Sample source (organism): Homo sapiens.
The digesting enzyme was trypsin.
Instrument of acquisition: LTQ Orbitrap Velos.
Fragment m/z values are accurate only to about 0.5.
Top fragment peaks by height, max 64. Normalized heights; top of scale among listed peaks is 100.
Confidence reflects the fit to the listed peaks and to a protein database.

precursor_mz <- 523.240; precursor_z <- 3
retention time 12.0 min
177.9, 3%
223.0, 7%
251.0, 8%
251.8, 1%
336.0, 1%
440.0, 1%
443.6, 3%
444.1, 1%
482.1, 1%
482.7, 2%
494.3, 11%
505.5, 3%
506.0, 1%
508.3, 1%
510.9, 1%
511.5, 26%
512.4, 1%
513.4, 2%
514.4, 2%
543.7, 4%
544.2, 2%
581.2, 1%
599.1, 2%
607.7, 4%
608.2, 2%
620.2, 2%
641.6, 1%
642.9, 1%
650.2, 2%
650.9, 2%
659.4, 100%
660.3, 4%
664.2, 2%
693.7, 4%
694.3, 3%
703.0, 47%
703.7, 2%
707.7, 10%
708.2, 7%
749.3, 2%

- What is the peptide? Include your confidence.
  YSCQVTHEGSTVEK [very high]

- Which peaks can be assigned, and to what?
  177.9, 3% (n/a)
223.0, 7% (a2)
251.0, 8% (b2)
251.8, 1% (n/a)
336.0, 1% (n/a)
440.0, 1% (n/a)
443.6, 3% (y8(2+))
444.1, 1% (n/a)
482.1, 1% (n/a)
482.7, 2% (n/a)
494.3, 11% (y9(2+) or b9-18(2+))
505.5, 3% (n/a)
506.0, 1% (n/a)
508.3, 1% (n/a)
510.9, 1% (n/a)
511.5, 26% (n/a)
512.4, 1% (n/a)
513.4, 2% (n/a)
514.4, 2% (n/a)
543.7, 4% (y10(2+))
544.2, 2% (n/a)
581.2, 1% (n/a)
599.1, 2% (n/a)
607.7, 4% (y11(2+))
608.2, 2% (n/a)
620.2, 2% (y6)
641.6, 1% (n/a)
642.9, 1% (n/a)
650.2, 2% (y12-18(2+))
650.9, 2% (n/a)
659.4, 100% (y12(2+))
660.3, 4% (n/a)
664.2, 2% (n/a)
693.7, 4% (y13-18(2+))
694.3, 3% (n/a)
703.0, 47% (y13(2+))
703.7, 2% (n/a)
707.7, 10% (n/a)
708.2, 7% (n/a)
749.3, 2% (n/a)

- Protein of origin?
  Immunoglobulin lambda-1 light chain (P0DOX8), residues 195 to 208 (not unique: other genes encoding it, 5).